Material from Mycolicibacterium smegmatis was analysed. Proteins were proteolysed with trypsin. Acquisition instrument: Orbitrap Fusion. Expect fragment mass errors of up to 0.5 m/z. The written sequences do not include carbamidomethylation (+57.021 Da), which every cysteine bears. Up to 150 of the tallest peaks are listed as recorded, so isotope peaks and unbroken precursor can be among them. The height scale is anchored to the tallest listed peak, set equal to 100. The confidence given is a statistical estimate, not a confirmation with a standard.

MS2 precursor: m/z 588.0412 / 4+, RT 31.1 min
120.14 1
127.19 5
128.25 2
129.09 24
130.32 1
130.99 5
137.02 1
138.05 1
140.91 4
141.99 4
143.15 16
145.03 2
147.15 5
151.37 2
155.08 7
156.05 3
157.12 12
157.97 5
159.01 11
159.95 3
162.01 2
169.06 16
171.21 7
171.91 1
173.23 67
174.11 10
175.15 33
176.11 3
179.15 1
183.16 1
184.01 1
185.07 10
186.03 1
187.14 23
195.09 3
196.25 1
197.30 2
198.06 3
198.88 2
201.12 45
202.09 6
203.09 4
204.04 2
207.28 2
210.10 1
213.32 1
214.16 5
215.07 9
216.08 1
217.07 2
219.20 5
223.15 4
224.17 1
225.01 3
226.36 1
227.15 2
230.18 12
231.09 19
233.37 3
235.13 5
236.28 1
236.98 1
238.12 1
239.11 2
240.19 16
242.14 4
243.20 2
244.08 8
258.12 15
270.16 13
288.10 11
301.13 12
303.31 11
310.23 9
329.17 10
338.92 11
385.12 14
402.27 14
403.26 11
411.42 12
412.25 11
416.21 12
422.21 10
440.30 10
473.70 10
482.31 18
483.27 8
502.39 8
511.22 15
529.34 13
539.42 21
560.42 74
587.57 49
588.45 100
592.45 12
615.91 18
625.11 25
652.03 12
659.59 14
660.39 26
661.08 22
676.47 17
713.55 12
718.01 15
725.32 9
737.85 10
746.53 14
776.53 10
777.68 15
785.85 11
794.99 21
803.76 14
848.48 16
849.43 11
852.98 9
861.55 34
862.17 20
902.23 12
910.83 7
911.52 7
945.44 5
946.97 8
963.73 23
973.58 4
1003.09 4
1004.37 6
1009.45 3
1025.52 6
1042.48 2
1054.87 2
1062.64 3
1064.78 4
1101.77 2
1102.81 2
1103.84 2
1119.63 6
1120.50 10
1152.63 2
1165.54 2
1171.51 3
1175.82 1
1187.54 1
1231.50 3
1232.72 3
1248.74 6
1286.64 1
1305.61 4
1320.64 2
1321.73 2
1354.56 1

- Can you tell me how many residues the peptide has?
  23 residues.

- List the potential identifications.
  TVVSAAVDDGDAEGVDATHHVKR
Reliability: 99%
Close rivals: -

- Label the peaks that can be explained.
  - y1 +R, 175.15
- y2 +K, 303.31
- y3 +V, 402.27
- y4 +H, 539.42
- y5 +H, 676.47
- y5++, 338.92
- y7 +AT, 848.48
- y8 +D, 963.73
- y8++, 482.31
- y9 +V, 1062.64
- y10 +G, 1119.63
- y10++, 560.42
- y11 +E, 1248.74
- y11++, 625.11
- y12++ +A, 660.39
- y13++ +D, 718.01
- y14++ +G, 746.53
- y16++ +DD, 861.55
- y17++ +V, 910.83
- y20++ +SAA, 1025.52
- b2 +TV, 201.12
- b6, 529.34
- y1-H2O, 157.12
- b5-H2O, 440.30
- a2, 173.23
- b13++ or y11-H2O++, 615.91
- y7 isotope, 849.43

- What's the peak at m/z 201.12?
  m/z: 201.12 | Ion: b2 | Description: the first 2 residues (TV), charge 1+

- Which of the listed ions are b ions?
  b2 and b6.

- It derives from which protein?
  UspA (MSMEI_4260, I7GBZ6), residues 189 to 211.

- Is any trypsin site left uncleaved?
  1 skipped, after K22.